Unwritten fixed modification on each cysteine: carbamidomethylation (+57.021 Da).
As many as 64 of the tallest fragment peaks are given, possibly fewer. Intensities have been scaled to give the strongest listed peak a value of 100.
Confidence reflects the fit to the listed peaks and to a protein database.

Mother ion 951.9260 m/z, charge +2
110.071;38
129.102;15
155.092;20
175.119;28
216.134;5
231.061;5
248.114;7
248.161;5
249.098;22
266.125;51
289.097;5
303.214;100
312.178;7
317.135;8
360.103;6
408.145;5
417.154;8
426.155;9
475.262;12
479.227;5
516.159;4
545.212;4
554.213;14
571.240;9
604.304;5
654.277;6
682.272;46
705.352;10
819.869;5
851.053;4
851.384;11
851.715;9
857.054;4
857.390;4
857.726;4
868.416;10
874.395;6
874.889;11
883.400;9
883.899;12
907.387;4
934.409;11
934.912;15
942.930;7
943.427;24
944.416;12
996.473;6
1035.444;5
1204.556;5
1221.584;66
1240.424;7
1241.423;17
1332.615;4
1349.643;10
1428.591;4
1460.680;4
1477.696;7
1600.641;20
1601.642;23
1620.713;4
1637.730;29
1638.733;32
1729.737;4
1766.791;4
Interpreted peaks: {"y1 +R": 175.119, "y2 +K": 303.214, "y4 +GD": 475.262, "y5 +E": 604.304, "y6 +T": 705.352, "y7 +Y": 868.416, "y8 +Q": 996.473, "y10 +PQ": 1221.584, "y11 +Q": 1349.643, "y12 +Q": 1477.696, "y13 +C": 1637.730, "y14++ +Q": 883.400, "b2 +HQ": 266.125, "b3 +C": 426.155, "b4 +Q": 554.213, "b5 +Q": 682.272, "b7 +PQ": 907.387, "b8 +Q": 1035.444, "b11 +YTE": 1428.591, "b13 +GD": 1600.641, "y7-NH3": 851.384, "y10-NH3": 1204.556, "y11-NH3": 1332.615, "y12-NH3": 1460.680, "y13-NH3": 1620.713, "y14-H2O++": 874.395, "y14-NH3++": 874.889, "b2-H2O": 248.114, "b2-NH3": 249.098, "b3-H2O": 408.145, "a5": 654.277, "prec-H2O++": 942.930, "int QC": 289.097, "int QCQ": 417.154, "int QCQQ": 545.212, "H immonium": 110.071, "y14++ 13C": 883.899, "b13 13C": 1601.642, "y13 13C": 1638.733}
Call: HQCQQPQQYTEGDKR
Assignment confidence: 99%
Calculated monoisotopic mass: 1901.8439 Da; Cleavages seen: 12 of 14; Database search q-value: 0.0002; Source protein: Cupin type-1 domain-containing protein (LOC100787186, I1L860); Location: 45-59; Taxon: Glycine max; Order taken from the database: P6-Q7, G12-D13

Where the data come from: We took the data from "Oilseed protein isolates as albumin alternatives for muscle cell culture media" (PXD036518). Sample details: organism: Glycine max; material: soybean protein isolate; extract: alkaline extraction, acid precipitation, soluble at pH 7.2, ultrafiltration 3 kDa. The proteins underwent trypsin digestion. Mass spectrometer: Orbitrap Exploris 480. Fragmentation method: HCD.